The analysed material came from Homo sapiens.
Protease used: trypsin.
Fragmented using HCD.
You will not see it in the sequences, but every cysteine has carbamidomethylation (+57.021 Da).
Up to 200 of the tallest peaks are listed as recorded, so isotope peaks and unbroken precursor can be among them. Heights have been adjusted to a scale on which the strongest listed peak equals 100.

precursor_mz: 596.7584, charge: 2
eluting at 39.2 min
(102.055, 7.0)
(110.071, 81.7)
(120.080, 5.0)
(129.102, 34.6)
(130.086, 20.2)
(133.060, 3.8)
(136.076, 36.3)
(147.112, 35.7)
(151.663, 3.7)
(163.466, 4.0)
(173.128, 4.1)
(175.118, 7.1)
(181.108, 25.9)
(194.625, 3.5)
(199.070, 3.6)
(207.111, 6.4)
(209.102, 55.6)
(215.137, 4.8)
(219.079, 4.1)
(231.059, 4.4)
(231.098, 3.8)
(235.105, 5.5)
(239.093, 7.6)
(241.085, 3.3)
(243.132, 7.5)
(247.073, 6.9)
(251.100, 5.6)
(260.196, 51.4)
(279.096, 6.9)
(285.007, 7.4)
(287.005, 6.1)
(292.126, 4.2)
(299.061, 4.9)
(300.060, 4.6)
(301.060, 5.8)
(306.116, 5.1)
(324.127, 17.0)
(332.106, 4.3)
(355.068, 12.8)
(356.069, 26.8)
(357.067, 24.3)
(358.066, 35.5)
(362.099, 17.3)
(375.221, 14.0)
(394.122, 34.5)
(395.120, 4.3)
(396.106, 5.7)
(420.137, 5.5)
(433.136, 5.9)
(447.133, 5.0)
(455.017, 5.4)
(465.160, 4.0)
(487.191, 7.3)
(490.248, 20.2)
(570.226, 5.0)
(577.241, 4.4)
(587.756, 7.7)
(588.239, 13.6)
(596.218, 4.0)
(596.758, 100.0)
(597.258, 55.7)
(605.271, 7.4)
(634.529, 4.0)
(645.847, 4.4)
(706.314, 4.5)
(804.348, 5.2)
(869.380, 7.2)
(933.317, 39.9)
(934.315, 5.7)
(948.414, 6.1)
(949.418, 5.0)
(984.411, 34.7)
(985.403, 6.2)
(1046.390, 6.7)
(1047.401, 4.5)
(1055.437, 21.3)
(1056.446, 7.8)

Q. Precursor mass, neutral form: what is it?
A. 1191.502 Da, from (m/z − 1.00728) × 2.

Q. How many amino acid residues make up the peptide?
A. 10 residues.

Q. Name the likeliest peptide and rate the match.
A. HADYTN[Deamidated]DDLK, 0.99

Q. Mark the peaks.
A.
y1+ +K	147.112
y2+ +L	260.196
y3+ +D	375.221
y4+ +D	490.248
y5+ +N[Deamidated]	605.271
y6+ +T	706.314
y7+ +Y	869.380
y8+ +D	984.411
y9+ +A	1055.437
b2+ +HA	209.102
b3+ +D	324.127
b4+ +Y	487.191
b5+ +T	588.239
b8+ +N[Deamidated]DD	933.317
b9+ +L	1046.390
y1-H2O+	129.102
y1-NH3+	130.086
b3-H2O+	306.116
b5-H2O+	570.226
a2+	181.108
precursor-H2O++	587.756
precursor++	596.758
int. N[Deamidated]D	231.059
int. DY-CO	251.100
int. DY	279.096
int. TN[Deamidated]D	332.106
int. TN[Deamidated]DD	447.133
imm(H)	110.071
imm(Y)	136.076
precursor++ iso1	597.258
b8+ iso1	934.315
b9+ iso1	1047.401
y9+ iso1	1056.446

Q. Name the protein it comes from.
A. Unconventional myosin-Vb (MYO5B, Q9ULV0), residues 1511 to 1520.

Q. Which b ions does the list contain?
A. b2, b3, b4, b5, b8 and b9.

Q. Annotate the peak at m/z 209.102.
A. You are looking at b2+ at m/z 209.102, which corresponds to the first 2 residues (HA), charge 1+.

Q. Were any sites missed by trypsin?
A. The peptide contains none.